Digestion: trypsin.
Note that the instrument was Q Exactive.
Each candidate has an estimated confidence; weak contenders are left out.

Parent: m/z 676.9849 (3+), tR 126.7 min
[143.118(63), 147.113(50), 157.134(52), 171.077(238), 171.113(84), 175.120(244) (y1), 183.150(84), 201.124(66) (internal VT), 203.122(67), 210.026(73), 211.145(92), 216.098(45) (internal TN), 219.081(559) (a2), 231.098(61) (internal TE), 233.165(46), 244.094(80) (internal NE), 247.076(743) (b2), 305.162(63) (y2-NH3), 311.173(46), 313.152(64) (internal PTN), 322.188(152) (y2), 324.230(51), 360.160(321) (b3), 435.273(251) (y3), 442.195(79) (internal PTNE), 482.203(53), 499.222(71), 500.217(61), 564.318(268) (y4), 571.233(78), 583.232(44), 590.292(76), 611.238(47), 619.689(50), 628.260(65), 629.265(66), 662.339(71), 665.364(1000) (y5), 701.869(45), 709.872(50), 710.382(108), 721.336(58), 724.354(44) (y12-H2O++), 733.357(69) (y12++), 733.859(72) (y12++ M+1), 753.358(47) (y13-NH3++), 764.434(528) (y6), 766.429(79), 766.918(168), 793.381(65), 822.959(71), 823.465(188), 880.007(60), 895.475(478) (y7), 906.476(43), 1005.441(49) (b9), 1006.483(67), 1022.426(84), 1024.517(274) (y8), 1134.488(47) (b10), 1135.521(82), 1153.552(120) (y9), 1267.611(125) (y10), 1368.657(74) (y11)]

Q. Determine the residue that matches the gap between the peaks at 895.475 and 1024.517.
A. The gap amounts to 129.042; the matching residue is glutamate (E) at residue mass 129.043.

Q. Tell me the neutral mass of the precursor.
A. 2027.933 Da, found by subtracting 1.00728 from the m/z and multiplying the difference by 3.

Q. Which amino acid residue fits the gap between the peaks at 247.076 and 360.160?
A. The peaks are 113.084 apart, matching leucine or isoleucine (L/I) with residue mass 113.084.

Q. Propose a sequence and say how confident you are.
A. DMLFGPTNEEMVTEIFR (99%)

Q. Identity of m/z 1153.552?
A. The identity of the m/z 1153.552 peak is y9: the last 9 residues (EEMVTEIFR), charge 1+.